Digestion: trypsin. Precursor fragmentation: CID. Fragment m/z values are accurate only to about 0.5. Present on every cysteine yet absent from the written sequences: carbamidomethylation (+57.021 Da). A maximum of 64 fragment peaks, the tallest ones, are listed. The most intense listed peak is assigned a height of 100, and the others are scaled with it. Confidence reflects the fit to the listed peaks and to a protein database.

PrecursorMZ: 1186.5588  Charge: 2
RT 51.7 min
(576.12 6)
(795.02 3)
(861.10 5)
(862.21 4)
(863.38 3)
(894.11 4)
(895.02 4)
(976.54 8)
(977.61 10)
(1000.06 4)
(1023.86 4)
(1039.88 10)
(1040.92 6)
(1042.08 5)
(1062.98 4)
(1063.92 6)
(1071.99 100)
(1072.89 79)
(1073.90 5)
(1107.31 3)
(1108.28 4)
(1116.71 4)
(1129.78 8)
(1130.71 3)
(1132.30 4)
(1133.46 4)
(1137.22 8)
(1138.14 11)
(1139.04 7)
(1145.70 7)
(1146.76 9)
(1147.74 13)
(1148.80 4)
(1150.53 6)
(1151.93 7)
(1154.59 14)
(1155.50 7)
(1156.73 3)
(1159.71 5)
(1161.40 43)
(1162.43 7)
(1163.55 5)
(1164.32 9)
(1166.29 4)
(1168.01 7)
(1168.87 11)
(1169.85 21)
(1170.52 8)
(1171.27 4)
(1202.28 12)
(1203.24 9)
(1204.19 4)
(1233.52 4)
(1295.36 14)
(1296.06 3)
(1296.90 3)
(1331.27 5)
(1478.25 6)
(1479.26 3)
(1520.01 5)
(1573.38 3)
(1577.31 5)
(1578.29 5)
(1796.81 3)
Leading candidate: NDPPSGNIVM(+15.99)EPEDTLAGGSISR, probability 90%
PTMs: oxidation on M10; Chemical formula: C97H158N28O39S; Observed mass: 2371.103 Da; Residues whose order the peaks leave open: P3-E11, P12-E13, D14-A17, G18-R23
Fragment ions:
- y6, 576.12
- y10, 976.54
- y21^2, 1071.99
- y22^2, 1129.78
- b11, 1170.52
- b17, 1796.81